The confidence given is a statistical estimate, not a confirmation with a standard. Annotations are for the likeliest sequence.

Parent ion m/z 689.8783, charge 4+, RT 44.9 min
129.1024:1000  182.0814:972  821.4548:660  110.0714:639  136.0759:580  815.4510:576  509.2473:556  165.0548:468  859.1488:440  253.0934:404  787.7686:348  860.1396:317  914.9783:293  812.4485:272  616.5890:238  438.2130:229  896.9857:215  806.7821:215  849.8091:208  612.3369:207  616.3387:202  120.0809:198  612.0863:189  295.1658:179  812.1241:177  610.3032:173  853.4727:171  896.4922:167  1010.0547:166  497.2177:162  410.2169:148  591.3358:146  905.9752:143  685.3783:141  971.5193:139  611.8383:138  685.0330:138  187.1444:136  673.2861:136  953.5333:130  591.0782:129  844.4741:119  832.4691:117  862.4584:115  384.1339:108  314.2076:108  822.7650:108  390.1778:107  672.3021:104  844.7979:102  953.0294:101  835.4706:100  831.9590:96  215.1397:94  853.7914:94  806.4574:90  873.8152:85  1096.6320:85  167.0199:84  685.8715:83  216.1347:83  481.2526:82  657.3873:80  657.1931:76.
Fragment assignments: y1 = 182.0814, y2 = 295.1658, y15++ = 896.4922, y16++ = 953.0294, y17++ = 1010.0547, y21+++ = 835.4706, y22+++ = 873.8152, b2 = 253.0934, b3 = 384.1339, b4 = 497.2177, b5 = 610.3032, b10++ = 611.8383, b20+++ = 787.7686, b21+++ = 821.4548, b22+++ = 859.1488, precursor-H2O++++ = 685.3783, Imm-H = 110.0714, Imm-Y = 136.0759, b10++ iso1 = 612.3369, y16++ iso1 = 953.5333
Candidate: HDMILKNIEKIKRPRSSNAETLY (99%)
Molecular formula: C120H202N36O36S | Calculated mass: 2755.4803 Da | Error: +1.4 ppm | Bonds covered: 12 of 22 | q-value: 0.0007 | Protein: Proteasome activator complex subunit 3 (PSME3, P61289) | Protein positions: 232-254 | Species: Homo sapiens | Order taken from the database: E9-K10, I11-E20

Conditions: The study's record names Escherichia coli and Homo sapiens. Sample details: strain: A549; material: cells. A protease was not used on the sample before the peptides were measured. Acquisition details: instrument Orbitrap Exploris 480, fragmentation HCD.